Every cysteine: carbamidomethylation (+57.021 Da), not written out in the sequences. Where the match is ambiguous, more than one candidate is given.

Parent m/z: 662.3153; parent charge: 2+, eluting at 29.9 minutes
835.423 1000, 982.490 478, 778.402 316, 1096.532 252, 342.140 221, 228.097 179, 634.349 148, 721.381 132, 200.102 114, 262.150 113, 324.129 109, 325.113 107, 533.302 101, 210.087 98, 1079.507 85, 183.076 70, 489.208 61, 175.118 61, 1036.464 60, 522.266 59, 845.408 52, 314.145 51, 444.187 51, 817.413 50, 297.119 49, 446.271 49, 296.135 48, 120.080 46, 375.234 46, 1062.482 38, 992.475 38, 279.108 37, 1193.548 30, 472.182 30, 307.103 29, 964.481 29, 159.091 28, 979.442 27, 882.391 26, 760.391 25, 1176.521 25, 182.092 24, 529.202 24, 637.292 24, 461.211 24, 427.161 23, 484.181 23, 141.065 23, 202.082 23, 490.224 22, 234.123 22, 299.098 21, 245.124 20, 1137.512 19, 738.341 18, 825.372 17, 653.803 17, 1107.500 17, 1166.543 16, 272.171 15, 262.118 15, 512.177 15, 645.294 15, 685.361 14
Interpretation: (+26.02)-NSNFGGSTSAISR, fair, 80% / something unlisted, speculative, 20%
What each peak is:
| m/z | ion |
|---|---|
| 120.08 | imm F |
| 141.07 | b1 |
| 175.12 | y1 |
| 200.10 | a2 |
| 202.08 | int SN |
| 210.09 | b2-H2O |
| 228.10 | b2 |
| 234.12 | int NF-CO |
| 245.12 | y2-NH3 |
| 262.12 | int NF |
| 262.15 | y2 |
| 314.15 | a3 |
| 324.13 | b3-H2O |
| 325.11 | b3-NH3 |
| 342.14 | b3 |
| 375.23 | y3 |
| 446.27 | y4 |
| 461.21 | a4 |
| 472.18 | b4-NH3 |
| 489.21 | b4 |
| 529.20 | b5-NH3 |
| 533.30 | y5 |
| 634.35 | y6 |
| 653.80 | p-NH3++ |
| 721.38 | y7 |
| 760.39 | y8-H2O |
| 778.40 | y8 |
| 817.41 | y9-H2O |
| 835.42 | y9 |
| 964.48 | y10-H2O |
| 982.49 | y10 |
| 1062.48 | b11 |
| 1079.51 | y11-NH3 |
| 1096.53 | y11 |
| 1166.54 | y12-NH3 |

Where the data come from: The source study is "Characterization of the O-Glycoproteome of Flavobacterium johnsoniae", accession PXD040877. Sample from Flavobacterium johnsoniae UW101. Conditions of this sample: strain: UW101; extract: SDS-PAGE gel bands, trypsin digest. The digestion used trypsin. Instrument: Orbitrap Fusion Lumos.